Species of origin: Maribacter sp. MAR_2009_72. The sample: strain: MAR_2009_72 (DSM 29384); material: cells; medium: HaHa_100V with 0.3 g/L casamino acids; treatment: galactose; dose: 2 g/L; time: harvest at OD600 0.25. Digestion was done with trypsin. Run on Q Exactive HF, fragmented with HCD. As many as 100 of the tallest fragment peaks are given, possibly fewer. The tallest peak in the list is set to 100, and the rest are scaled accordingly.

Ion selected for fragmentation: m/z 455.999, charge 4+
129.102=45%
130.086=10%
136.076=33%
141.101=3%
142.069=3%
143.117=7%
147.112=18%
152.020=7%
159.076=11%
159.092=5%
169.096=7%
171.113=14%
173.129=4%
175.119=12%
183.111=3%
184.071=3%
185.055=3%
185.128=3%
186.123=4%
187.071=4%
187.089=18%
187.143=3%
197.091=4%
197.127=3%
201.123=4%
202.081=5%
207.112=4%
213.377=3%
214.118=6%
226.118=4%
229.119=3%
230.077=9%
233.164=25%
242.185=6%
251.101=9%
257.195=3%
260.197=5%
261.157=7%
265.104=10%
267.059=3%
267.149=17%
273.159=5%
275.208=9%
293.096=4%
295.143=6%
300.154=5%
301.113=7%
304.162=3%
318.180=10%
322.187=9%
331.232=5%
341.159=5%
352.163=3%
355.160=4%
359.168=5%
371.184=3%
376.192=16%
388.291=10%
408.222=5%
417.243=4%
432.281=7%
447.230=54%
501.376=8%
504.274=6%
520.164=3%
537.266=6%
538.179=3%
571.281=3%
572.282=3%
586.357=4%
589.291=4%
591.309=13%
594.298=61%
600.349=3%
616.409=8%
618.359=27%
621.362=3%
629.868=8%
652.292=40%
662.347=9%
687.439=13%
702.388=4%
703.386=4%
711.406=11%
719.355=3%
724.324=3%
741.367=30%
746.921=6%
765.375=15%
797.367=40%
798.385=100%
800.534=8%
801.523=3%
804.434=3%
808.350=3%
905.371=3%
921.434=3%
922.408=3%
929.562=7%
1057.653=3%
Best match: VNDAYSNKEIADLLKK
Confidence: about even, 50%
Also possible: VNDAYSNKEIADILKK, about even, 50%
Leucine and isoleucine cannot be told apart here.
Precursor neutral mass: 1819.967 Da
Ion assignments (best match): [(129.10, "y1-H2O"), (130.09, "y1-NH3"), (136.08, "Imm-Y"), (147.11, "y1"), (186.12, "a2"), (197.09, "b2-NH3"), (214.12, "b2"), (257.20, "y2-H2O"), (275.21, "y2"), (300.15, "int. IAD"), (301.11, "int. NDA"), (388.29, "y3"), (501.38, "y4"), (586.36, "y10²⁺"), (616.41, "y5"), (621.36, "y11-NH3²⁺"), (629.87, "y11²⁺"), (652.29, "b12-NH3²⁺"), (687.44, "y6"), (702.39, "y12-H2O²⁺"), (711.41, "y12²⁺"), (746.92, "y13²⁺"), (765.38, "b14-NH3²⁺"), (804.43, "y14²⁺"), (929.56, "y8"), (1057.65, "y9")]